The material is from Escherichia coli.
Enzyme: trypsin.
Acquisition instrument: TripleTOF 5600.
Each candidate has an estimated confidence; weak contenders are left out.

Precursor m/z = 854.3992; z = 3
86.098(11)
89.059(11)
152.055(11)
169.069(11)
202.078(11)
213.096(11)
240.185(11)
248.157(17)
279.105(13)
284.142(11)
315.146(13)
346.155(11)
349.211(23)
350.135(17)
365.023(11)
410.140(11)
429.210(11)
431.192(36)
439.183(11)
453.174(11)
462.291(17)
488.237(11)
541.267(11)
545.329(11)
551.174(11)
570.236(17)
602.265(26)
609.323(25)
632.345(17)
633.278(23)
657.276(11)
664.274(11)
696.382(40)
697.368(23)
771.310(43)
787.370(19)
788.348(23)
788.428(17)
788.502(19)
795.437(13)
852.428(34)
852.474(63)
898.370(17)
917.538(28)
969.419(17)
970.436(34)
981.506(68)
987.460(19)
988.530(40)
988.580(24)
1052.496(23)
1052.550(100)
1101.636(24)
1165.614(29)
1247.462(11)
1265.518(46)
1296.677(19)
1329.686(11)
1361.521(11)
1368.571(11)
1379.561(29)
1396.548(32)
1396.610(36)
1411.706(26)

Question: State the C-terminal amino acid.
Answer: Lysine, i.e. K.

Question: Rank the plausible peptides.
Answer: NSQTGNWQAYDMIAEGVSM(+15.99)ITTK [0.99]

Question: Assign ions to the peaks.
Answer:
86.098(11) immonium L/I
89.059(11) unassigned
152.055(11) unassigned
169.069(11) unassigned
202.078(11) unassigned
213.096(11) unassigned
240.185(11) unassigned
248.157(17) y2
279.105(13) unassigned
284.142(11) unassigned
315.146(13) unassigned
346.155(11) unassigned
349.211(23) y3
350.135(17) int(AYD)
365.023(11) unassigned
410.140(11) int(YDM)
429.210(11) unassigned
431.192(36) b4
439.183(11) unassigned
453.174(11) unassigned
462.291(17) y4
488.237(11) unassigned
541.267(11) unassigned
545.329(11) unassigned
551.174(11) unassigned
570.236(17) unassigned
602.265(26) b6
609.323(25) y5
632.345(17) unassigned
633.278(23) unassigned
657.276(11) unassigned
664.274(11) unassigned
696.382(40) unassigned
697.368(23) unassigned
771.310(43) b7-NH3
787.370(19) y21+++
788.348(23) b7
788.428(17) unassigned
788.502(19) unassigned
795.437(13) y7
852.428(34) unassigned
852.474(63) unassigned
898.370(17) b8-H2O
917.538(28) unassigned
969.419(17) b9-H2O
970.436(34) unassigned
981.506(68) y9
987.460(19) unassigned
988.530(40) unassigned
988.580(24) unassigned
1052.496(23) unassigned
1052.550(100) y10
1101.636(24) unassigned
1165.614(29) y11
1247.462(11) unassigned
1265.518(46) b11
1296.677(19) y12
1329.686(11) unassigned
1361.521(11) unassigned
1368.571(11) a12
1379.561(29) b12-NH3
1396.548(32) b12
1396.610(36) unassigned
1411.706(26) y13